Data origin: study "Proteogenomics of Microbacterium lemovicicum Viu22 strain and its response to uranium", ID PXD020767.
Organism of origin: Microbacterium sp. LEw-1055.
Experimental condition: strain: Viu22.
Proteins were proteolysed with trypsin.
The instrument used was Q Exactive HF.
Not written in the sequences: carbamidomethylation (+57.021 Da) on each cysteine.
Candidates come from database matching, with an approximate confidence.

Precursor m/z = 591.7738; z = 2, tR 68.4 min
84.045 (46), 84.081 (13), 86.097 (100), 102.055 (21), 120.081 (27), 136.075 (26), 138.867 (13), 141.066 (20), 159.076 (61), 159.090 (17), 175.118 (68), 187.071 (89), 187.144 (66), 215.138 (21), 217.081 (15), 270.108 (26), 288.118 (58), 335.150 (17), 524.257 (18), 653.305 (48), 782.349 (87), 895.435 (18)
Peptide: GETLEEYWR
ID confidence: near certain
Modifications: none | Molecular formula: C53H75N13O18 | Mass error: -1.9 ppm | Matched intensity: 88% | Bonds covered: 6 of 8 | Precursor neutral mass: 1181.533 Da
Matched peaks: [(86.10, "imm L/I"), (187.07, "b2"), (782.35, "y5"), (175.12, "y1"), (187.14, "internal-TL-28"), (159.08, "a2"), (288.12, "b3"), (653.31, "y4"), (84.05, "imm E-18"), (136.08, "imm Y"), (270.11, "b3-18"), (215.14, "internal-TL"), (102.06, "imm E"), (524.26, "y3"), (895.44, "y6"), (159.09, "imm W")]